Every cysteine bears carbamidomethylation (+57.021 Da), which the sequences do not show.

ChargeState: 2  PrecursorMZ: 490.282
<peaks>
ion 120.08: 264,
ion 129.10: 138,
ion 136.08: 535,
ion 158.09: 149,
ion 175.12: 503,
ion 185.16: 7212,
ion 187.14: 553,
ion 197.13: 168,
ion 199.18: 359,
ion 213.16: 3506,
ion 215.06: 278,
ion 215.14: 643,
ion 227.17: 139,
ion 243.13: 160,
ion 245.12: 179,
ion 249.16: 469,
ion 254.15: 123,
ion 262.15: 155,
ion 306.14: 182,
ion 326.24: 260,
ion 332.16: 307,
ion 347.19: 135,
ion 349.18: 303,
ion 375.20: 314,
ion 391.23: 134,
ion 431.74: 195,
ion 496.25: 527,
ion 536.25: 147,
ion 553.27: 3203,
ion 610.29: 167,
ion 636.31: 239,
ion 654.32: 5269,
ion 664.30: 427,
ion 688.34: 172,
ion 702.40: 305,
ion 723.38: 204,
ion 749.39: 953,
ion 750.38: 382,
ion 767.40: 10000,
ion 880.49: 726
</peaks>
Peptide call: VILTGFSSR (prob. 0.99)
PTMs: none
Theoretical neutral mass: 978.5498 Da
Share of listed intensity explained: 92%
Precursor neutral mass: 978.549 Da
Residues the ladder does not order: none
Explained peaks:
120.08	imm. F
158.09	y1-NH3
175.12	y1
185.16	a2
187.14	internal LT-CO
197.13	internal LT-H2O
199.18	internal IL-CO
213.16	b2
215.14	internal LT
227.17	internal IL
245.12	y2-NH3
262.15	y2
306.14	internal TGF
326.24	b3
332.16	y3-NH3
349.18	y3
375.20	y7-H2O++
431.74	y8-H2O++
496.25	y4
536.25	y5-NH3
553.27	y5
636.31	y6-H2O
654.32	y6
749.39	y7-H2O
750.38	y7-NH3
767.40	y7
880.49	y8

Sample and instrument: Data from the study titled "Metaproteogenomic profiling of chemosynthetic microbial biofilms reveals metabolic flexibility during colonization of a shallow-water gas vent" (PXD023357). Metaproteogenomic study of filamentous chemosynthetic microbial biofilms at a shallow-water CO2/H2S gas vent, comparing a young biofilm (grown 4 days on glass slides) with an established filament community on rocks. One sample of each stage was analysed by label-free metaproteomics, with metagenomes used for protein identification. The sample: organism: microbial mat metagenome (Epsilon- and Gammaproteobacteria); material: filamentous microbial biofilm; setting: shallow-water marine gas vent, about 3 m depth; extract: total protein, Laemmli buffer and urea, in-gel trypsin digest; method: label-free nanoLC-MS/MS, C18, Q Exactive HF, data-dependent acquisition. The digesting enzyme was trypsin.